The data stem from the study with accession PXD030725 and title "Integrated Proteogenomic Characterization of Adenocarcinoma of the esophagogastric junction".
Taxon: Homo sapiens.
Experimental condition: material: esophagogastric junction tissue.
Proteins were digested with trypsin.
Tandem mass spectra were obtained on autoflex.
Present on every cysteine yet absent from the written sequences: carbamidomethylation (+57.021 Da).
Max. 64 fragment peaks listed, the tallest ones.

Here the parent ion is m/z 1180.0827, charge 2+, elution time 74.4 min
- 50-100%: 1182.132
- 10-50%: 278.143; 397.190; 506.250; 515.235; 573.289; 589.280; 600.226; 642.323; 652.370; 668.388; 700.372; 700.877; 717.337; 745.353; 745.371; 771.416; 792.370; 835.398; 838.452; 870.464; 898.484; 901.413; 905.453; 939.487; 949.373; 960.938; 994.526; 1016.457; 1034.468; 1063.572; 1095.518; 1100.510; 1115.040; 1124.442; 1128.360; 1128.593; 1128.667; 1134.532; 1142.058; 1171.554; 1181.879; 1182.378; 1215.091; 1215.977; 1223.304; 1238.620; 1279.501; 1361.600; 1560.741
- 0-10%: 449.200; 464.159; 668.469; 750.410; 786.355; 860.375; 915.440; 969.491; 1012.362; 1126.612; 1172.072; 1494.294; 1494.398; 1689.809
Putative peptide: LKDEIAEVANEIENLGSTEER
Match confidence: 0.60
Lower-ranked matches: other 0.40
Observed mass: 2358.151 Da
Fragment ions: y9 1034.468 | y14 1560.741 | y15 1689.809 | b8 898.484 | y9-H2O 1016.457 | y20-NH3++ 1115.040 | b6-H2O 652.370 | prec-NH3++ 1171.554